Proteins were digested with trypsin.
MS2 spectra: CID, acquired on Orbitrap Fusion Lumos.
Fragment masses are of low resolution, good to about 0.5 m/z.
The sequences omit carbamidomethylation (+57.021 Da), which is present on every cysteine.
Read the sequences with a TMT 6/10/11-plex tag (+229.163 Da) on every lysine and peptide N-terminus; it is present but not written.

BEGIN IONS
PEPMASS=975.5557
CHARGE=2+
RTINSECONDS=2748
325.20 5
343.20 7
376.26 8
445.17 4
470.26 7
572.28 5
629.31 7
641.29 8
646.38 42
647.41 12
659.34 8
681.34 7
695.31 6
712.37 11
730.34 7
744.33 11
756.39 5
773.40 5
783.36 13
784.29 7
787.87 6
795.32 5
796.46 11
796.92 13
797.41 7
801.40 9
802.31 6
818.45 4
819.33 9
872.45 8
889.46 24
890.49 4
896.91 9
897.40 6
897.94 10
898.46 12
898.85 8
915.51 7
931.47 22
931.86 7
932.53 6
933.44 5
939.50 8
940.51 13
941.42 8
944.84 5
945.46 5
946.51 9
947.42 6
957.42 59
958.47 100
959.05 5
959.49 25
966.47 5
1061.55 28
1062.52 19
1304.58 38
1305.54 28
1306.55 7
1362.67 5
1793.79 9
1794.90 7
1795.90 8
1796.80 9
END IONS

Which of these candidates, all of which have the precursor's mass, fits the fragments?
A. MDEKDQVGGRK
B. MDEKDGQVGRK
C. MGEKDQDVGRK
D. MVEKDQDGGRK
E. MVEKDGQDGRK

D fits best.

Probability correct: 0.99
Marked peaks: 646.38 is y4 | 1304.58 is b7 | 1061.55 is b5 | 1305.54 is b7 13C | 889.46 is y6 | 1062.52 is b5 13C | 647.41 is y4 13C | 744.33 is y5-NH3 | 946.51 is b4 | 872.45 is y6-NH3 | 376.26 is y1 | 629.31 is y4-NH3 | 947.42 is b4 13C | 787.87 is b10^2 | 795.32 is y10^2 | 966.47 is precursor-H2O^2 | 445.17 is y6^2 | 890.49 is y6 13C